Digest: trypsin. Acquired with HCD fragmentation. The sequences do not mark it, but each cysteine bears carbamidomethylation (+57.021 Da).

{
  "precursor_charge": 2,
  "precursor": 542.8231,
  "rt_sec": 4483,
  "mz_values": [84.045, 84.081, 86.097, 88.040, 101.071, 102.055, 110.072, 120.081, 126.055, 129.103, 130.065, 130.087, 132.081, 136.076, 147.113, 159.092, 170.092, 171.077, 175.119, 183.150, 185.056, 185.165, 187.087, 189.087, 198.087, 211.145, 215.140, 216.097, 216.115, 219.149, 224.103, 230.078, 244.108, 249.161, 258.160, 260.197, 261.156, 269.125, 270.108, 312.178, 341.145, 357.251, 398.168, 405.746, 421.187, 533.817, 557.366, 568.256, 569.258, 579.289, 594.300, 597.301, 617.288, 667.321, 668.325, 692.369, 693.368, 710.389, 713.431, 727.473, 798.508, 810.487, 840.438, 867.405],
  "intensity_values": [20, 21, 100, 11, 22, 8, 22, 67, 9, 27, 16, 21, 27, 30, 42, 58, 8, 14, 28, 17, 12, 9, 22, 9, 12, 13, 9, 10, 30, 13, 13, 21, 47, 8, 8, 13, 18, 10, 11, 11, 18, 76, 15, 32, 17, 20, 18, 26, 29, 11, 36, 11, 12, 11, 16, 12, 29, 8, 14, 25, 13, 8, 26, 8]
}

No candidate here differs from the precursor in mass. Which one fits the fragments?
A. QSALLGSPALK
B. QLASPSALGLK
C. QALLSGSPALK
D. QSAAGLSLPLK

QSAAGLSLPLK, option D.

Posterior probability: 99%
Interpreted peaks: 147.113 y1 +K | 260.197 y2 +L | 357.251 y3 +P | 557.366 y5 +SL | 727.473 y7 +GL | 798.508 y8 +A | 216.097 b2 +QS | 129.103 y1-H2O | 130.087 y1-NH3 | 198.087 b2-H2O | 269.125 b3-H2O | 270.108 b3-NH3 | 341.145 b4-NH3 | 398.168 b5-NH3 | 597.301 b7-H2O | 710.389 b8-H2O | 101.071 a1 | 533.817 parent-H2O++ | 84.045 Q-NH3 immonium | 84.081 K-NH3 immonium | 86.097 L/I immonium
Looks chimeric with: DNWVFCGGK (2+), giving 230.078 b2 | 261.156 y3 | 421.187 y4 | 568.256 y5 | 667.321 y6